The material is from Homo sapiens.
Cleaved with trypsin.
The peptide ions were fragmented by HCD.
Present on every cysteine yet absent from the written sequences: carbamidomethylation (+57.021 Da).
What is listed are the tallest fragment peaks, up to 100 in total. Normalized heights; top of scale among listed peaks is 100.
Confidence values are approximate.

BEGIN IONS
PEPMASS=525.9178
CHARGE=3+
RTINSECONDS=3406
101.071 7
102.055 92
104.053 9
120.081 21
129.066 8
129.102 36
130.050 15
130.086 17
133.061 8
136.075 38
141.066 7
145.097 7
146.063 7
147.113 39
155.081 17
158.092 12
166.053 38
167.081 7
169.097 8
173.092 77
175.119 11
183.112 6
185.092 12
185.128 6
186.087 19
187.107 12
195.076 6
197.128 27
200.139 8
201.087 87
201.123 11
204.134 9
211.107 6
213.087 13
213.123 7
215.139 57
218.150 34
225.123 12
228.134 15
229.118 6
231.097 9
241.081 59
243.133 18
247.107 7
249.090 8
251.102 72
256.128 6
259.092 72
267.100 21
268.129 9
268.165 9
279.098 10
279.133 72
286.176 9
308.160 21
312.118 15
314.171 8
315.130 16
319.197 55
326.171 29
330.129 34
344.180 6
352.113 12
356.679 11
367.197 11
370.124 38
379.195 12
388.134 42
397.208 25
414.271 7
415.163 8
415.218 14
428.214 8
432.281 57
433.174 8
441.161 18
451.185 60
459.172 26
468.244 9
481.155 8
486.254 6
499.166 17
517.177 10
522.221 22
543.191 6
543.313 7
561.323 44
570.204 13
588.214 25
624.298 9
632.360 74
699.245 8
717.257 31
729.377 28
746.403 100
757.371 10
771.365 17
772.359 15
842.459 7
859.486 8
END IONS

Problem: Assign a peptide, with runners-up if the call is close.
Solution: AEEEEEINAELTAK
Confidence in the match: 99%

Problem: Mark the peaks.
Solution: y1 at 147.113 | y2 at 218.150 | y3 at 319.197 | y4 at 432.281 | y5 at 561.323 | y6 at 632.360 | y7 at 746.403 | y8 at 859.486 | b2 at 201.087 | b3 at 330.129 | b4 at 459.172 | b5 at 588.214 | b6 at 717.257 | y1-H2O at 129.102 | y1-NH3 at 130.086 | y2-H2O at 200.139 | y2-NH3 at 201.123 | y4-H2O at 414.271 | y5-H2O at 543.313 | y7-NH3 at 729.377 | y8-NH3 at 842.459 | y9-NH3 2+ at 486.254 | b3-H2O at 312.118 | b4-H2O at 441.161 | b5-H2O at 570.204 | b6-H2O at 699.245 | a2 at 173.092 | internal LTA-H2O at 268.165 | internal LTA at 286.176 | internal AEL at 314.171 | internal NAE at 315.130 | internal ELT-H2O at 326.171 | internal ELT at 344.180 | internal EEE-H2O at 370.124 | internal EEE at 388.134 | internal AELT at 415.218 | internal EINA at 428.214 | internal EEEE at 517.177 | imm E at 102.055

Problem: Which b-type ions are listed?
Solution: b2, b3, b4, b5 and b6.

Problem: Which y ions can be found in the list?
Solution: y1, y2, y3, y4, y5, y6, y7 and y8.